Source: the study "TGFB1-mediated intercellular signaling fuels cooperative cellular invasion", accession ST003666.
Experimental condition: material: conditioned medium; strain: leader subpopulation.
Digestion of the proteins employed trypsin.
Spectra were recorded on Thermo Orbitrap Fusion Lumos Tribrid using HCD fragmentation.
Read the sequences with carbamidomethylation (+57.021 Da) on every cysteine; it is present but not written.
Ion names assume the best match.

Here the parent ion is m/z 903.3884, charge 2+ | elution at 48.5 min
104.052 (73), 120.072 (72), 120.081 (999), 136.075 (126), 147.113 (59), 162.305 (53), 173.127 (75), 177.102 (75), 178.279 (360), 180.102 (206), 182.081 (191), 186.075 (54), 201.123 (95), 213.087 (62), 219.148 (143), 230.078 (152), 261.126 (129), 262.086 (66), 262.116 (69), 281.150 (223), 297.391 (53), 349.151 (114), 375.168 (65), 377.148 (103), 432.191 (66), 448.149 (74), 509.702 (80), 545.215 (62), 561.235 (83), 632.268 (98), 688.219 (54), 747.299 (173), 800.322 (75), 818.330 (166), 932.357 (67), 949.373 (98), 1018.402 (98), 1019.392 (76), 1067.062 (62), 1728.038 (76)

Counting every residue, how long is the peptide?
It has 17 residues.

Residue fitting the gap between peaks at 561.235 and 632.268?
The step is 71.033; alanine (A) has residue mass 71.037 and matches it.

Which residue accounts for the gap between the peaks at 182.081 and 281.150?
The distance between the peaks is 99.069, which fits the residue mass of valine (V), 99.068.

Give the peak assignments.
m/z 182.081: y1+
m/z 281.150: y2+
m/z 261.126: b2+
m/z 375.168: b3+
m/z 432.191: b4+
m/z 561.235: b5+
m/z 632.268: b6+
m/z 747.299: b7+
m/z 818.330: b8+
m/z 949.373: b9+
m/z 800.322: b8-H2O+
m/z 932.357: b9-NH3+
m/z 1018.402: b10-H2O+
m/z 1019.392: b10-NH3+
m/z 173.127: int. SL-CO
m/z 201.123: int. SL
m/z 230.078: int. DGG
m/z 262.086: int. M(ox)N
m/z 262.116: int. GGF
m/z 377.148: int. DGGF
m/z 448.149: int. M(ox)NGE
m/z 104.052: immonium M
m/z 120.081: immonium F
m/z 136.075: immonium Y

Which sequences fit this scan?
* IM(ox)NGEADAMSLDGGFVY: confident

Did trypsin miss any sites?
Missed sites: 0.

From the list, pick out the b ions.
b2, b3, b4, b5, b6, b7, b8 and b9.